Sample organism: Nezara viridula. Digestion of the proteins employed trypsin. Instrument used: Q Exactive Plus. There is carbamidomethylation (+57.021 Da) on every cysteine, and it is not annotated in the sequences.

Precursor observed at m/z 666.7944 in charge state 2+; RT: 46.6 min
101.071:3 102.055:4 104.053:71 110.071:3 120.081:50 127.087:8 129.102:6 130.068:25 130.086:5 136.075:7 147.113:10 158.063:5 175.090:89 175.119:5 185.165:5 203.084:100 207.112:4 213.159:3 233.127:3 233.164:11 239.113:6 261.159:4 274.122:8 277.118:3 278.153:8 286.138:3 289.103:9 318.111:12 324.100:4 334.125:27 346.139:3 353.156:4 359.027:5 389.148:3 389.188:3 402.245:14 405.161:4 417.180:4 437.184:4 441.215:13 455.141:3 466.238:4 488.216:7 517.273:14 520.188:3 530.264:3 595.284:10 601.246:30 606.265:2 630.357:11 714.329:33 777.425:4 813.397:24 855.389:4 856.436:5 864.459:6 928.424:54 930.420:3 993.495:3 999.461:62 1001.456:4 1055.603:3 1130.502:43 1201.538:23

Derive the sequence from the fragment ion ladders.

A neutral mass of 1331.574 Da follows from the precursor at m/z 666.7944 with charge 2+.

For the y series, read from the C-terminus and start from water plus a proton (19.018):
y1 147.113: +128.095 = K
y2 278.153: +131.040 = M
y3 441.215: +163.062 = Y
y4 601.246: +160.031 = C(+57.02)
y5 714.329: +113.083 = L/I
y6 813.397: +99.068 = V
y7 928.424: +115.027 = D
y8 999.461: +71.037 = A
y9 1130.502: +131.041 = M
y10 1201.538: +71.036 = A
Whole peptide (MH+) minus the last y ion: 131.04 = M

From a start of one proton (1.007), the b ions read from the N-terminal end:
b2 203.084: +202.077 = tentatively A + M, or D + S, or T + T, order unknown
b3 334.125: +131.041 = M
b4 405.161: +71.036 = A
b5 520.188: +115.027 = D

The spectrum matches MAMADVLCYMK, whose calculated mass is 1331.575 Da. Note that the steps do not separate L from I.

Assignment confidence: 99%
Marked peaks:
m/z 203.084: b2
m/z 175.090: a2
m/z 104.053: immonium M
m/z 999.461: y8
m/z 928.424: y7
m/z 1130.502: y9
m/z 714.329: y5
m/z 601.246: y4
m/z 334.125: b3
m/z 813.397: y6
m/z 1201.538: y10
m/z 441.215: y3
m/z 318.111: int. MAD
m/z 147.113: y1
m/z 274.122: int. LC
m/z 278.153: y2
m/z 136.075: immonium Y
m/z 488.216: int. DVLC
m/z 129.102: y1-H2O
m/z 185.165: int. VL-CO
m/z 130.086: y1-NH3
m/z 324.100: int. CY
m/z 417.180: int. MADV
m/z 405.161: b4
m/z 437.184: int. LCY
m/z 213.159: int. VL
m/z 286.138: int. ADV
m/z 389.148: int. AMAD
m/z 455.141: int. CYM
m/z 520.188: b5